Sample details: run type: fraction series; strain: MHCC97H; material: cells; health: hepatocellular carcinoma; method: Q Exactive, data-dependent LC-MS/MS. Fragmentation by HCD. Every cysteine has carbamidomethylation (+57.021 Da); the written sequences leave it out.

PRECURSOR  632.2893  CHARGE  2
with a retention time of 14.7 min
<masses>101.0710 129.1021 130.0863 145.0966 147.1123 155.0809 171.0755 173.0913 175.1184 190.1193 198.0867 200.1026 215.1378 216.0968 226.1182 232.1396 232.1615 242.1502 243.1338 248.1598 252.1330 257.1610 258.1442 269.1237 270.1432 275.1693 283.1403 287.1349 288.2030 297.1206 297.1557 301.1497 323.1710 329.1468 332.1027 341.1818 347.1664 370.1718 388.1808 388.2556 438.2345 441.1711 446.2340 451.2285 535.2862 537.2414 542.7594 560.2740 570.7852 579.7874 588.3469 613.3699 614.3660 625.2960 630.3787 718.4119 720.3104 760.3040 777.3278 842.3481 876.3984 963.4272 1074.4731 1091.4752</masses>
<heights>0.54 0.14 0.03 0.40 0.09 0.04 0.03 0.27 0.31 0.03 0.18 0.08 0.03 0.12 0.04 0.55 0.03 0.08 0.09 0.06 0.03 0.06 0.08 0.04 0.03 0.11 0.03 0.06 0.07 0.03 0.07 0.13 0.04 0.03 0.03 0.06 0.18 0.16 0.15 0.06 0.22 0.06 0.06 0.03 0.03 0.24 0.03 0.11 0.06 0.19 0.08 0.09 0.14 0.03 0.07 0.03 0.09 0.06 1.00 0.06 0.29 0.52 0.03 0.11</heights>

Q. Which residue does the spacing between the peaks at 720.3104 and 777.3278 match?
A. A gap of 57.0174 fits glycine (G), residue mass 57.0215.

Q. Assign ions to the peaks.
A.
m/z 777.33: y7
m/z 232.14: y2
m/z 101.07: imm. Q
m/z 963.43: y9
m/z 145.10: a2
m/z 175.12: y1
m/z 876.40: y8
m/z 173.09: b2
m/z 537.24: y10-H2O²⁺
m/z 198.09: int. QS-H2O
m/z 347.17: y3
m/z 370.17: b4-H2O
m/z 388.18: b4
m/z 301.15: b3
m/z 216.10: int. QS
m/z 560.27: y5
m/z 720.31: y6
m/z 200.10: int. AQ
m/z 287.13: int. AQS
m/z 446.23: y4
m/z 760.30: y7-NH3
m/z 155.08: b2-H2O
m/z 269.12: int. AQS-H2O
m/z 332.10: int. GCN
m/z 283.14: b3-H2O
m/z 329.15: int. NVD

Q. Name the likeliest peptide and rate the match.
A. TAQSVGCNVDGR, probability 0.99

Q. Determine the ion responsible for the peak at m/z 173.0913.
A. The m/z 173.0913 peak is b2, meaning the first 2 residues (TA), charge 1+.

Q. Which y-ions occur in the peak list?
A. y1, y2, y3, y4, y5, y6, y7, y8 and y9.